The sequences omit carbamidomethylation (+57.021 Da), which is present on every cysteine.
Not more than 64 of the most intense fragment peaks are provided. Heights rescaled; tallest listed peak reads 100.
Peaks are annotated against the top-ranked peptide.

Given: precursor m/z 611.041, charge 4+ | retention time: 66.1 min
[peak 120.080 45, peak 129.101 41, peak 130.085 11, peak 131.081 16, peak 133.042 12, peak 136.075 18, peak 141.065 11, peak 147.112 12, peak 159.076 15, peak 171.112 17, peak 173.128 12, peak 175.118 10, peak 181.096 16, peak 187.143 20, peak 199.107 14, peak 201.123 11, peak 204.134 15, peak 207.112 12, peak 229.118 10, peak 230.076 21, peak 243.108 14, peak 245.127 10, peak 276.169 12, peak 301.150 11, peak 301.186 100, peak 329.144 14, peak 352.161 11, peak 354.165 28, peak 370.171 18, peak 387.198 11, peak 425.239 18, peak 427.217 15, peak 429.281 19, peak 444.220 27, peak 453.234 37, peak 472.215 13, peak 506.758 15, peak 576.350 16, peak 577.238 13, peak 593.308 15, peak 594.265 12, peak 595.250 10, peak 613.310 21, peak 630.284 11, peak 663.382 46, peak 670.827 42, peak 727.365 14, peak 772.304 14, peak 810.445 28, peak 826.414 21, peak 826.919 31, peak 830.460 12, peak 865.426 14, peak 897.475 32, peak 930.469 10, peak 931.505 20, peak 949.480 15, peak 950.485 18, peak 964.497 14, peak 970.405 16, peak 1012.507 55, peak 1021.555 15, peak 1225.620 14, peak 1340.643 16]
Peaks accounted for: [(120.080, "imm(F)"), (129.101, "y1-H2O"), (130.085, "y1-NH3"), (131.081, "a2"), (133.042, "imm(C(cam))"), (141.065, "b2-H2O"), (147.112, "y1"), (159.076, "b2"), (171.112, "PT-CO internal"), (181.096, "PT-H2O internal"), (199.107, "PT internal"), (201.123, "ID-CO internal"), (204.134, "y2"), (229.118, "ID internal"), (230.076, "DGG internal"), (243.108, "NQ internal"), (276.169, "FK internal"), (301.186, "y3"), (329.144, "DGGV internal"), (370.171, "b5-H2O"), (427.217, "PTID internal"), (429.281, "y4"), (506.758, "y9++"), (576.350, "y5"), (613.310, "y12++"), (630.284, "b7"), (663.382, "y6"), (670.827, "y13++"), (727.365, "y14++"), (772.304, "b8-H2O"), (810.445, "y7"), (826.414, "y16++"), (826.919, "y16++ 13C"), (897.475, "y8"), (970.405, "b10-H2O"), (1012.507, "y9"), (1225.620, "y12"), (1340.643, "y13")]
Likeliest peptide: GTGTANQCPTIDGGVDSFSFKPGK
ID confidence: 0.99
Mods: only the fixed ones
Chemical formula: C104H161N29O37S
Intensity explained: 68%
Cleavages seen: 15 of 23

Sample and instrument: Organism(s): Lathyrus oleraceus. Recorded for this sample: material: chloroplast membrane fraction; extract: sucrose gradient membrane fraction, in-gel tryptic digest. Proteins were cut into peptides with trypsin. Analysis was carried out on Orbitrap Eclipse.